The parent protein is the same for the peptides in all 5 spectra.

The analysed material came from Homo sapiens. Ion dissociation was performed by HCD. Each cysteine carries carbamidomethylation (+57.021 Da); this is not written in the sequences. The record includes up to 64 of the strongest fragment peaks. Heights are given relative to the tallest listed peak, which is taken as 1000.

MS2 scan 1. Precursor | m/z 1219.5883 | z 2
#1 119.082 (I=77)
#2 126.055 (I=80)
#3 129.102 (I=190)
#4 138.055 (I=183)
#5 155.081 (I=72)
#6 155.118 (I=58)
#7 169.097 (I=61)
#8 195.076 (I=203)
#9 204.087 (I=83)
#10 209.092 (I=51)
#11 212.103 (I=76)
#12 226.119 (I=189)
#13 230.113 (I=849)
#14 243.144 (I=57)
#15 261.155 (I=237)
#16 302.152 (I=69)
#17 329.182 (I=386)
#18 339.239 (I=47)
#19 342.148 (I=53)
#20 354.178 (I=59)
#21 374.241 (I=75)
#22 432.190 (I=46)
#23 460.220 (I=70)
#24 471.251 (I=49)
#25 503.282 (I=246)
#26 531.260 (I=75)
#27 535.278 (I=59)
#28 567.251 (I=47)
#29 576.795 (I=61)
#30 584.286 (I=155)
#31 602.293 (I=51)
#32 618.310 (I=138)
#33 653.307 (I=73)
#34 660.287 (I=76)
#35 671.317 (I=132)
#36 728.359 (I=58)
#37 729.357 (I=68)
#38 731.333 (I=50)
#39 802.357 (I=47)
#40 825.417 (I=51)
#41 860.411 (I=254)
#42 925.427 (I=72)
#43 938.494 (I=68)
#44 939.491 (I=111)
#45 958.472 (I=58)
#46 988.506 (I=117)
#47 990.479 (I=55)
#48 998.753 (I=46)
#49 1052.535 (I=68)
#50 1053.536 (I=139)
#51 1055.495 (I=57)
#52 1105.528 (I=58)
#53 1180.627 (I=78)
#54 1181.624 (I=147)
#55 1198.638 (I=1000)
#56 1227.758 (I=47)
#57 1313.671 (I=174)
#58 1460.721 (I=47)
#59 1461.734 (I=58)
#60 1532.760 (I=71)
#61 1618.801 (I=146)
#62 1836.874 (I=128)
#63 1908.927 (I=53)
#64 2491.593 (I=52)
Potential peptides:
1) TQVMAASMSAFDPLKNQDEINK | near certain, 99%
Peak assignments: y10 = 1198.638 | b2 = 230.113 | b3 = 329.182 | y7 = 860.411 | y4 = 503.282 | y2 = 261.155 | y1-H2O = 129.102 | y11 = 1313.671 | b6-H2O = 584.286 | y10-NH3 = 1181.624 | y14 = 1618.801 | y5 = 618.310 | b7-H2O = 671.317 | y16 = 1836.874 | y8 = 988.506 | y10-H2O = 1180.627 | b2-H2O = 212.103 | y3 = 374.241 | b5 = 531.260 | b4 = 460.220 | internal-VMA = 302.152 | y6-H2O = 728.359 | y12 iso1 = 1461.734 | y2-H2O = 243.144 | y19 2+ = 1055.495 | b6 = 602.293 | y12 = 1460.721 | internal-PLK = 339.239 | b8-H2O = 802.357

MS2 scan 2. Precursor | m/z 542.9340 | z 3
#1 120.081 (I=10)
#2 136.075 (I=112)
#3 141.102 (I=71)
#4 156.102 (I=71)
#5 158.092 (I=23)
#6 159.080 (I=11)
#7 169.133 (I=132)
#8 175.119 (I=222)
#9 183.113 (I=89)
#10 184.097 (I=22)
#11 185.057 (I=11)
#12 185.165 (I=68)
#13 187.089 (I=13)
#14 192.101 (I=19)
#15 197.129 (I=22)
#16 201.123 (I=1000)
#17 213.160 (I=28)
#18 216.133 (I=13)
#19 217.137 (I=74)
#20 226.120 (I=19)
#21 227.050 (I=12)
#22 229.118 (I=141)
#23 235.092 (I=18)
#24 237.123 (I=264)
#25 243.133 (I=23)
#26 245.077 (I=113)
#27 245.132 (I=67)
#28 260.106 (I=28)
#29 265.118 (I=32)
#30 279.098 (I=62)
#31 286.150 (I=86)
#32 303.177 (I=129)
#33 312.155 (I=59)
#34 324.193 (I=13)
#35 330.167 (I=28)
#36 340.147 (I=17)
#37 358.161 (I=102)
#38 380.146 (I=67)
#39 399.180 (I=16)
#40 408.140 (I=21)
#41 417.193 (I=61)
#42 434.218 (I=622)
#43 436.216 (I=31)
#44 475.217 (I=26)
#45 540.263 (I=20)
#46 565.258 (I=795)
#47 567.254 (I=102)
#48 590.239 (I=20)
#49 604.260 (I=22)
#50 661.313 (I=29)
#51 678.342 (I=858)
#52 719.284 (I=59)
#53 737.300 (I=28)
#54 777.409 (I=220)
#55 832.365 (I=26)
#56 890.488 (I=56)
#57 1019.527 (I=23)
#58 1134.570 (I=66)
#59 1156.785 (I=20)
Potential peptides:
1) DITYDELVLMMQR | near certain, 99%
Peak assignments: a2 = 201.123 | y5 = 678.342 | y4 = 565.258 | y3 = 434.218 | internal-TY-CO = 237.123 | y1 = 175.119 | y6 = 777.409 | b2 = 229.118 | y2 = 303.177 | internal-DE = 245.077 | immonium Y = 136.075 | internal-DEL = 358.161 | y2-NH3 = 286.150 | internal-LM-CO = 217.137 | internal-LV-CO = 185.165 | internal-LM = 245.132 | internal-TYD = 380.146 | y9 = 1134.570 | internal-YD = 279.098 | y3-NH3 = 417.193 | b6-H2O = 719.284 | b3-H2O = 312.155 | y7 = 890.488 | internal-TY = 265.118 | y5-NH3 = 661.313 | internal-MQ = 260.106 | b3 = 330.167 | internal-LV = 213.160 | b6 = 737.300 | b4-H2O = 475.217 | b7-H2O = 832.365 | internal-EL = 243.133 | y1-NH3 = 158.092 | y8 = 1019.527 | internal-YDE = 408.140 | b5-H2O = 590.239 | internal-DEL-H2O = 340.147

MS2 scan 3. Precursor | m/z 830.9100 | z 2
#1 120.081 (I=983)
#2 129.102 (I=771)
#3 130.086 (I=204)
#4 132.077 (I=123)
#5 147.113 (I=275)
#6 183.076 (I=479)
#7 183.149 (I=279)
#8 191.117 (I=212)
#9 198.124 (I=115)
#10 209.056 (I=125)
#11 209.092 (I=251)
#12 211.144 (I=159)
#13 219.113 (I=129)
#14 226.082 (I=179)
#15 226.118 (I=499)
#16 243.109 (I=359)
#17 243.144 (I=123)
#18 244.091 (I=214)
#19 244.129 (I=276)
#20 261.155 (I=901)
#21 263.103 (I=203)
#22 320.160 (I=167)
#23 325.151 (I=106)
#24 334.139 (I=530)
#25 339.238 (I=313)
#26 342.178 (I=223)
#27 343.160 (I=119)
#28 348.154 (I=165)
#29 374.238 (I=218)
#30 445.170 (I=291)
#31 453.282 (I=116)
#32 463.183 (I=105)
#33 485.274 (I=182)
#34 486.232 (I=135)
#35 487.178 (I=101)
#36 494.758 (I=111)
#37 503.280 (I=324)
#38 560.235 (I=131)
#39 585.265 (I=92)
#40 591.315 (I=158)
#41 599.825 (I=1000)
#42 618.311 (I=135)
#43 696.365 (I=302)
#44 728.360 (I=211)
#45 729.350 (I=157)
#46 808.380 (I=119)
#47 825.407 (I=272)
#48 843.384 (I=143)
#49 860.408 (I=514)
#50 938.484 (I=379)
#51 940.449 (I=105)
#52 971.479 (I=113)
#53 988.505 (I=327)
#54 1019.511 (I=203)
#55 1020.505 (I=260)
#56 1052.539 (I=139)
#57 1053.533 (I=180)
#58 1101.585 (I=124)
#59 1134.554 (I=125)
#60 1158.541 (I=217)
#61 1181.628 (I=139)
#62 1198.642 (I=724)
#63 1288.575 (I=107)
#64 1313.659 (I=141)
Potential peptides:
1) (+42.01)-SAFDPLKNQDEINK | near certain, 99%
Peak assignments: y10 2+ = 599.825 | immonium F = 120.081 | y2 = 261.155 | y1-H2O = 129.102 | y10 = 1198.642 | internal-AFD = 334.139 | y7 = 860.408 | b2-H2O = 183.076 | internal-NQ = 243.109 | y8 = 988.505 | y4 = 503.280 | internal-PLK = 339.238 | internal-PLKNQD = 696.365 | b4-H2O = 445.170 | internal-PL-CO = 183.149 | y2-NH3 = 244.129 | y1 = 147.113 | y3 = 374.238 | b10 = 1158.541 | internal-QD = 244.091 | internal-AF-CO = 191.117 | y6-H2O = 728.360 | y1-NH3 = 130.086 | internal-FD = 263.103 | y4-H2O = 485.274 | a3 = 320.160 | b3 = 348.154 | internal-PL = 211.144 | y10-NH3 2+ = 591.315 | y7-NH3 = 843.384 | y11 = 1313.659 | y10-NH3 = 1181.628 | internal-KNQD = 486.232 | y5 = 618.311 | b5 = 560.235 | internal-AF = 219.113 | y9 = 1101.585 | y2-H2O = 243.144 | internal-PLKN = 453.282 | y8-NH3 = 971.479 | y8 2+ = 494.758 | b4 = 463.183 | internal-NQDE = 487.178

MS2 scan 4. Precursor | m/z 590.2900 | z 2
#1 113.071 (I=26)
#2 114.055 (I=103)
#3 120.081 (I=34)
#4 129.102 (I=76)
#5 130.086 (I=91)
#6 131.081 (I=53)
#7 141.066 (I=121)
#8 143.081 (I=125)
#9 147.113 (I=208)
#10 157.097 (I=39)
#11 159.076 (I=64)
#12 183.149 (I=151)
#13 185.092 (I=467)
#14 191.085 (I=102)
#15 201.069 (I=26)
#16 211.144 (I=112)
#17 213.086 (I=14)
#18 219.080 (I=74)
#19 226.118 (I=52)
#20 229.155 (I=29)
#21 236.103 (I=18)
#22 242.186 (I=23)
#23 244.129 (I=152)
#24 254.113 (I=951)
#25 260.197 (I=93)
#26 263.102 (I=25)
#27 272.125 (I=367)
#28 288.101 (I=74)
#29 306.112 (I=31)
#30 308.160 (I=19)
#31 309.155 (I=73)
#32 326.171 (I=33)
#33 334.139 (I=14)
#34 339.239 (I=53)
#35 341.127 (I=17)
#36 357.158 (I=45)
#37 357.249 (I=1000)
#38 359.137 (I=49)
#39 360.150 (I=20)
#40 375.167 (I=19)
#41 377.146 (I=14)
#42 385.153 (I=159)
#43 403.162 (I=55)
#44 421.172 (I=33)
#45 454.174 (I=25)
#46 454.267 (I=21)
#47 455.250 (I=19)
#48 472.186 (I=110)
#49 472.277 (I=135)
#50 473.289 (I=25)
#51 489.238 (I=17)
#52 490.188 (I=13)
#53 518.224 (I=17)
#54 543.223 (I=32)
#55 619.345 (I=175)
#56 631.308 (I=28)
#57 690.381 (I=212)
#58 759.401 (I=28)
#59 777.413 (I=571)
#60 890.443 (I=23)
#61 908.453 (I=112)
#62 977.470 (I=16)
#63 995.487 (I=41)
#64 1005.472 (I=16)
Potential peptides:
1) (+42.01)-AASMSAFDPLK | near certain, 99%
Peak assignments: y3 = 357.249 | b3-H2O = 254.113 | y7 = 777.413 | b2 = 185.092 | b3 = 272.125 | y6 = 690.381 | y1 = 147.113 | y5 = 619.345 | b4-H2O = 385.153 | a3 = 244.129 | internal-PL-CO = 183.149 | y4 = 472.277 | internal-AS-H2O = 141.066 | internal-PL = 211.144 | y8 = 908.453 | b5-H2O = 472.186 | b1 = 114.055 | internal-SM-CO = 191.085 | y2 = 260.197 | y1-NH3 = 130.086 | y1-H2O = 129.102 | internal-SMS-H2O = 288.101 | internal-SM = 219.080 | internal-AS = 159.076 | b4 = 403.162 | y3-H2O = 339.239 | internal-AS-CO = 131.081 | y9 = 995.487 | a2 = 157.097 | immonium F = 120.081 | internal-DPL = 326.171 | internal-SAFD = 421.172 | b6-H2O = 543.223 | internal-SMS = 306.112 | y7-H2O = 759.401 | internal-SM-H2O = 201.069 | internal-FD = 263.102 | y2-H2O = 242.186 | y8-H2O = 890.443 | y4-H2O = 454.267 | y4-NH3 = 455.250 | a4 = 375.167 | y9-H2O 2+ = 489.238 | y9-H2O = 977.470 | internal-ASMS = 377.146 | internal-AFD = 334.139 | internal-DP = 213.086

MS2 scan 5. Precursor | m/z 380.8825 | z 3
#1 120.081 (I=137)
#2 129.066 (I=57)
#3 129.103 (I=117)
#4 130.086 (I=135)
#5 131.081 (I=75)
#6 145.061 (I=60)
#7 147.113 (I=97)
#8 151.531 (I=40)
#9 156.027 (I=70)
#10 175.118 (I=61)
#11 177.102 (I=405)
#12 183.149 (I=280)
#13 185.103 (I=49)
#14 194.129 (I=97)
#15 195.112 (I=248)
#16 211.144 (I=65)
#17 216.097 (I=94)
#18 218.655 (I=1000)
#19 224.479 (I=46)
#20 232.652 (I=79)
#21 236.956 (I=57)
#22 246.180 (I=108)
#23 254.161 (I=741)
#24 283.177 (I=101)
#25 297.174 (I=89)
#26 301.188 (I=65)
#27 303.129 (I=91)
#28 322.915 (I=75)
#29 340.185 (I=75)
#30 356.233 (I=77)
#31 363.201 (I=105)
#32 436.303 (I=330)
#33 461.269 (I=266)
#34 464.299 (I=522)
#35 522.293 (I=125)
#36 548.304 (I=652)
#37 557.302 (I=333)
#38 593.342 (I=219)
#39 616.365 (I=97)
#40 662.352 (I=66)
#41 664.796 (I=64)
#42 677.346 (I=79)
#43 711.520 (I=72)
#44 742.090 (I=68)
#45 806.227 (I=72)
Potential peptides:
1) PRPLESSQVK | near certain, 99%
Peak assignments: b2 = 254.161 | y5 = 548.304 | b4 = 464.299 | a4 = 436.303 | internal-PL-CO = 183.149 | y4 = 461.269 | b5 = 593.342 | y1-NH3 = 130.086 | y9 2+ = 522.293 | y1-H2O = 129.103 | y2 = 246.180 | y1 = 147.113 | internal-SQ = 216.097 | internal-SSQ = 303.129 | b5 2+ = 297.174 | y6 = 677.346 | b4 2+ = 232.652 | internal-PLE = 340.185 | b6-H2O = 662.352 | internal-PL = 211.144

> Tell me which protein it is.
Protein TFG (TFG, Q92734).

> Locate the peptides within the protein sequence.
DITYDELVLMMQR (30-42), PRPLESSQVK (94-103), TQVMAASMSAFDPLKNQDEINK (158-179), AASMSAFDPLK (162-172), SAFDPLKNQDEINK (166-179).

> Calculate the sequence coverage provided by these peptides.
45 of the 400 residues, or 11%.